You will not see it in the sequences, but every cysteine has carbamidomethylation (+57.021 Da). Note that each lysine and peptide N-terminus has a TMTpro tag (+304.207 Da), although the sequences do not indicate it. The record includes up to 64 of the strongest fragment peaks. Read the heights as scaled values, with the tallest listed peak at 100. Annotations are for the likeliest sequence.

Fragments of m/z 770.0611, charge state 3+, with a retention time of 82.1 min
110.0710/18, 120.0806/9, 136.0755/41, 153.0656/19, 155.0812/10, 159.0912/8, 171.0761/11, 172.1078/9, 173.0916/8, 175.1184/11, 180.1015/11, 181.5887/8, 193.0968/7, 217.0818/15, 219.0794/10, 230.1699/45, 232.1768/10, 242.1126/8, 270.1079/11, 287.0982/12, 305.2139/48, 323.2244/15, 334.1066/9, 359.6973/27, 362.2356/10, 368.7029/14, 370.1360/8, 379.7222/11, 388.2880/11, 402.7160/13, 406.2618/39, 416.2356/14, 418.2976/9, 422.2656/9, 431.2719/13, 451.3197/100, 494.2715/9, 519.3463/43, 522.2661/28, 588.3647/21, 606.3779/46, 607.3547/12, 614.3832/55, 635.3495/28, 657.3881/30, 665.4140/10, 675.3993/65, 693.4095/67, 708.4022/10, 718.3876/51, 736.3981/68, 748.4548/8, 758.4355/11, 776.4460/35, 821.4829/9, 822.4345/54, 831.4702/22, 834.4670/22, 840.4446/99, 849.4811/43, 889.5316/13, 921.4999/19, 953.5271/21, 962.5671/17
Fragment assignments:
y1 +K: 451.32
y2 +Y: 614.38
y4 +GY: 834.47
y5 +S: 921.50
b1 +T: 406.26
b2 +L: 519.35
b3 +S: 606.38
b4 +S: 693.41
b5 +M[Oxidation]: 840.44
b6 +I: 953.53
b3-H2O: 588.36
b4-H2O: 675.40
b5-CH4SO: 776.45
b5-H2O: 822.43
b6-CH4SO: 889.53
a4: 665.41
int DT: 217.08
int M[Oxidation]A: 219.08
int M[Oxidation]AD: 334.11
imm Y: 136.08
tag ion: 305.21
Top candidate: TLSSM[Oxidation]IM[Oxidation]ADTSGYYK
Conf.: very strong, 99%
Also possible: none
Mods: oxidation on M5 and oxidation on M7
Molecular formula: C88[13C]14H164N18[15N]4O33S2
Theoretical neutral mass: 2307.1624 Da
Species: Mus musculus
Neutral mass: 2307.161 Da
Residues the ladder does not order: M7-T10, G12-Y13

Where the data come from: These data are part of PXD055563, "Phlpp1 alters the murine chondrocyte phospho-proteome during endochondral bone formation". Source species: Mus musculus. Recorded for this sample: material: chondrocytes; extract: total protein (unenriched); fraction: 07. The digest was prepared with trypsin. Measured on Orbitrap Fusion Lumos.